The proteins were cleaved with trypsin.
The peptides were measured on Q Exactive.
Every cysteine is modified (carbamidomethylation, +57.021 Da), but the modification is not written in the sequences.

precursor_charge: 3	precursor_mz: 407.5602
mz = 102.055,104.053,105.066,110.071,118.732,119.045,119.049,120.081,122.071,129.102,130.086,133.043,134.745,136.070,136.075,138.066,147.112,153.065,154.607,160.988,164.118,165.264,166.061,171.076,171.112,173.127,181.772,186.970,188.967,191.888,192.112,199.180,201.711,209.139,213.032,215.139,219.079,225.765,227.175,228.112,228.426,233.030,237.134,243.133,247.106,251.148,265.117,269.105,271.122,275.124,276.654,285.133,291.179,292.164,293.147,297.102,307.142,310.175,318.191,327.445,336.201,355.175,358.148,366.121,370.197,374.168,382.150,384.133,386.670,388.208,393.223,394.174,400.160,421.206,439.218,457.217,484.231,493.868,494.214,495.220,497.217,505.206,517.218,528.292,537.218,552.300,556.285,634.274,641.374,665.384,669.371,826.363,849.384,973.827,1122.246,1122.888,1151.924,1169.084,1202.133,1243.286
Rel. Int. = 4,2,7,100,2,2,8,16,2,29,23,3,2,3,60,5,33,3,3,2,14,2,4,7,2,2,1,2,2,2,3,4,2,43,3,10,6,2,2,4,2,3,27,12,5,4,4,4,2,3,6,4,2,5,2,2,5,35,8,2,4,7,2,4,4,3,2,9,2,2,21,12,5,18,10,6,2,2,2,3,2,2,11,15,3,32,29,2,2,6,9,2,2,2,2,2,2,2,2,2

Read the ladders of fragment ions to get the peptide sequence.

The precursor ion (m/z 407.5602, charge 3+) has a neutral mass of 1219.659 Da.

Start at 19.018 (water plus a proton) and follow the y series from the C-terminus:
y1 147.112: +128.094 = K
y2 310.175: +163.063 = Y
y3 439.218: +129.043 = E
y4 552.300: +113.082 = L/I
y5 665.384: +113.084 = L/I
MH+ - last y ion: 555.28 = a stretch of undetermined residues

b ions: N-terminus first, starting mass one proton (1.007):
b2 237.134: +236.127 = possibly H + V
b3 336.201: +99.067 = V
b4 393.223: +57.022 = G
b5 556.285: +163.062 = Y
b6 669.371: +113.086 = L/I

Result: [gap 236.127]VGYLLEYK, incomplete where a mass is shown. L = Leu or Ile.

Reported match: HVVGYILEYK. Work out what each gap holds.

- HV: calculated 236.127, observed 236.127
Its calculated mass is 1219.660 Da, and the precursor gives 1219.659.

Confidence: 99%
Peak identities: E immonium 102.055, H immonium 110.071, y1-H2O+ 129.102, y1-NH3+ 130.086, Y immonium 136.075, y1+ 147.112, int. IL-CO 199.180, a2+ 209.139, int. LE-CO 215.139, int. IL 227.175, b2+ 237.134, int. LE 243.133, y4++ 276.654, y2-H2O+ 292.164, y2-NH3+ 293.147, y2+ 310.175, b3-H2O+ 318.191, b3+ 336.201, b4+ 393.223, y3-H2O+ 421.206, y3+ 439.218, a5+ 528.292, y4+ 552.300, b5+ 556.285, a6+ 641.374, y5+ 665.384, b6+ 669.371
Apparently also in the isolation window: DMHIHHFDPTSCK, 4+, precursor 406.93. Ions: y2+ 307.142, b3+ 384.133, y3+ 394.174, y4+ 495.220, b4+ 497.217, b5+ 634.274